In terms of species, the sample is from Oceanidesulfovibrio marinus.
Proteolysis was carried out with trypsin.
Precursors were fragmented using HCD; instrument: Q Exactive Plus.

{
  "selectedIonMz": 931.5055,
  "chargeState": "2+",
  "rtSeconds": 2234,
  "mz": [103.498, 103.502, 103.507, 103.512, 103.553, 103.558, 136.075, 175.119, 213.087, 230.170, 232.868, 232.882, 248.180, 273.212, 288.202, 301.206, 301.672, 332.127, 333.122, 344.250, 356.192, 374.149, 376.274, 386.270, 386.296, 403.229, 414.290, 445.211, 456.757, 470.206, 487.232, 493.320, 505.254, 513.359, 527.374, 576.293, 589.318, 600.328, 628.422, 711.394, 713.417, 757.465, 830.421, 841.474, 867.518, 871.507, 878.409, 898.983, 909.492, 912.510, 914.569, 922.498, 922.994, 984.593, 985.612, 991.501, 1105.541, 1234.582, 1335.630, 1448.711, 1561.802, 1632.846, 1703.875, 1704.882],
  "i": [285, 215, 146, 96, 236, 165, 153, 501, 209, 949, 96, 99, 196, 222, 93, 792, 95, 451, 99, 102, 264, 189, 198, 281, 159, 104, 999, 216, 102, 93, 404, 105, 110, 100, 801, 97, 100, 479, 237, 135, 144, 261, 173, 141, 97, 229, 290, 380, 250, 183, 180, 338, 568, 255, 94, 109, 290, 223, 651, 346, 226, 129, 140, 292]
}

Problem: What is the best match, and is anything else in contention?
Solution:
  (tmt)-ALITENISTNAGC(cam)LR (secure)

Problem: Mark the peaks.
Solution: 175.119 [y1] | 288.202 [y2] | 505.254 [y4] | 576.293 [y5] | 878.409 [y8] | 991.501 [y9] | 1105.541 [y10] | 1234.582 [y11] | 1335.630 [y12] | 1448.711 [y13] | 1561.802 [y14] | 301.206 [b1] | 414.290 [b2] | 527.374 [b3] | 628.422 [b4] | 757.465 [b5] | 871.507 [b6] | 984.593 [b7] | 273.212 [a1] | 386.296 [a2] | 922.498 [precursor-H2O²⁺] | 922.994 [precursor-NH3²⁺] | 230.170 [tag ion]

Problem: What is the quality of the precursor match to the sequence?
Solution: Calculated m/z 931.5038 implies an error of +1.8 ppm.

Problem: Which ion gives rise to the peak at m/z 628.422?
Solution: The ion at m/z 628.422 is b4, corresponding to the first 4 residues (ALIT), charge 1+.